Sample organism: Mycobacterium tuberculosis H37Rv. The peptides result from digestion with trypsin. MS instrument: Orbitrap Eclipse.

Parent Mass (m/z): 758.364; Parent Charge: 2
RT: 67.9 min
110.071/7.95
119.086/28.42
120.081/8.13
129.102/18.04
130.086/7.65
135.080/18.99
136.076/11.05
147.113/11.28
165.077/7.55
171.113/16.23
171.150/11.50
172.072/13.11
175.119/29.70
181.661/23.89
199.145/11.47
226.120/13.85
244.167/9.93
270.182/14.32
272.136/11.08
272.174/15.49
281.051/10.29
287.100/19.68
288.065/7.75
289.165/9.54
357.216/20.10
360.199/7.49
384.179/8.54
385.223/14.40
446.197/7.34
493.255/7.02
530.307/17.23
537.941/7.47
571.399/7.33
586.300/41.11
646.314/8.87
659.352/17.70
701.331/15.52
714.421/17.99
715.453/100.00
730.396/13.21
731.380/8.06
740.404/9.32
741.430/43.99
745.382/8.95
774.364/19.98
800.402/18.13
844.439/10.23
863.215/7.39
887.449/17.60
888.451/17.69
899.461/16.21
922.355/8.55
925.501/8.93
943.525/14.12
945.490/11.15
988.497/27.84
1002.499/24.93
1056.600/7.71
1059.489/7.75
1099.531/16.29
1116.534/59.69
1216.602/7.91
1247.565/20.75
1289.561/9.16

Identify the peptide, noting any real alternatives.
NGDLQTLC[Carbamidomethyl]ENVPR, probability 99%

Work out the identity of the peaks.
1116.534 → y9
175.119 → y1
988.497 → y8
774.364 → y6
287.100 → b3
888.451 → y7 iso1
887.449 → y7
1099.531 → y9-NH3
701.331 → y12(2+)
272.174 → y2
172.072 → b2